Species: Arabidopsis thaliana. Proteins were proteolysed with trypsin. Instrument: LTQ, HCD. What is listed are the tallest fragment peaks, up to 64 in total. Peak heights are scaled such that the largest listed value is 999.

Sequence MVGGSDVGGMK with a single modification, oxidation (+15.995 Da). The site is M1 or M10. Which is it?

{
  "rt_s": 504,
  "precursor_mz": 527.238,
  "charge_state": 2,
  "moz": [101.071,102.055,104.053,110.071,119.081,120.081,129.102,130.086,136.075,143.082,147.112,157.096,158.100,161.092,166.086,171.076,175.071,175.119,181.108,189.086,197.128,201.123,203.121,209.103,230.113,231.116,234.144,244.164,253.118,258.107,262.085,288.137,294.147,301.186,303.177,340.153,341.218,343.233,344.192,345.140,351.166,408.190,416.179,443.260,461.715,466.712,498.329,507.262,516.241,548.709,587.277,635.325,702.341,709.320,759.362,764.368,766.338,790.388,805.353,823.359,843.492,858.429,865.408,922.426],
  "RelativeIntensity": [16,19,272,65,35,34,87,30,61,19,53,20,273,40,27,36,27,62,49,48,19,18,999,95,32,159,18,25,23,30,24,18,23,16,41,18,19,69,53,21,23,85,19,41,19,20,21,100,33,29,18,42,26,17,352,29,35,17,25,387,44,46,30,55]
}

Position of the modification: M10. Written out: MVGGSDVGGM(+15.99)K. Ion(s) b2 at 231.116, y5 at 507.262 and y9 at 823.359: match for M10, no match for M1.

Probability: 99%
Assignments:
* 147.112 = y1
* 294.147 = y2
* 351.166 = y3
* 408.190 = y4
* 507.262 = y5
* 709.320 = y7
* 766.338 = y8
* 823.359 = y9
* 922.426 = y10
* 461.715 = y10++
* 231.116 = b2
* 288.137 = b3
* 129.102 = y1-H2O
* 130.086 = y1-NH3
* 344.192 = y4-CH4SO
* 443.260 = y5-CH4SO
* 702.341 = y8-CH4SO
* 759.362 = y9-CH4SO
* 805.353 = y9-H2O
* 858.429 = y10-CH4SO
* 203.121 = a2
* 157.096 = internal-VG
* 262.085 = internal-GGM(+15.99)
* 104.053 = immonium M